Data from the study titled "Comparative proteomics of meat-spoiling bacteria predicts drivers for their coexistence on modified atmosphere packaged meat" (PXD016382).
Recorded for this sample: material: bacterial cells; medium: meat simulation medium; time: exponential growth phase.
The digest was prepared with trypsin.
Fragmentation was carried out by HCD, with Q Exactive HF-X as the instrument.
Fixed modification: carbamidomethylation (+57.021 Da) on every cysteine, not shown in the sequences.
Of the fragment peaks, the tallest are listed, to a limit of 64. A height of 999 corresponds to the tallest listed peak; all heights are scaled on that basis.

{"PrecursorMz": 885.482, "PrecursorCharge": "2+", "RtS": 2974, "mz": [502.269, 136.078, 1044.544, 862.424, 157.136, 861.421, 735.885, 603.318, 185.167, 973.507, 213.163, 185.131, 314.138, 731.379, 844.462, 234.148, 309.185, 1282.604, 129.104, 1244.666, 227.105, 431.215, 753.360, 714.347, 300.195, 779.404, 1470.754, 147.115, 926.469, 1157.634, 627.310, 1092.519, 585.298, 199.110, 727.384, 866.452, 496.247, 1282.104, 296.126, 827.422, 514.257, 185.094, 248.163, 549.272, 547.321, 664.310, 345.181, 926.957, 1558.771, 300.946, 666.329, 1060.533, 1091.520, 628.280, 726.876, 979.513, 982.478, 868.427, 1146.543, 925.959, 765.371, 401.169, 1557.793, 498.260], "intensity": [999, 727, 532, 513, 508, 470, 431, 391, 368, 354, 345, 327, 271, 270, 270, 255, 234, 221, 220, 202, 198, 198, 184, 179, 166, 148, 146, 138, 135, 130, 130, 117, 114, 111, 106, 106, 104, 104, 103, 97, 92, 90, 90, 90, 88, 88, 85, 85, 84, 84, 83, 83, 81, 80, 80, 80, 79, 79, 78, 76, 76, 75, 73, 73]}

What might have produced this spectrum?
- LVSPESLAEIQTPGNSK - near certain

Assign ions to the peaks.
147.115 (y1 +K), 234.148 (y2 +S), 502.269 (y5 +PGN), 603.318 (y6 +T), 731.379 (y7 +Q), 844.462 (y8 +I), 973.507 (y9 +E), 1044.544 (y10 +A), 1157.634 (y11 +L), 1244.666 (y12 +S), 1470.754 (y14 +PE), 735.885 (y14++), 1557.793 (y15 +S), 779.404 (y15++), 213.163 (b2 +LV), 300.195 (b3 +S), 129.104 (y1-H2O), 714.347 (y7-NH3), 726.876 (y14-H2O++), 185.167 (a2), 157.136 (LA-CO internal), 185.094 (SP internal), 185.131 (LA internal), 199.110 (TP internal), 227.105 (PE internal), 296.126 (SPE-H2O internal), 314.138 (SPE internal), 401.169 (SPES internal), 498.260 (PESLA internal), 627.310 (PESLAE internal), 727.384 (y14-H2O++ M+1)

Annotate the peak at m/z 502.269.
The ion y5 gives the peak at m/z 502.269; it corresponds to the last 5 residues (PGNSK), charge 1+.

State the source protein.
Serine hydrolase (RAK27_01975, A0AAW9JZ55, Carnobacterium maltaromaticum), residues 330 to 346.

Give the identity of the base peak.
Assignment for m/z 502.269: y5, i.e. the last 5 residues (PGNSK), charge 1+.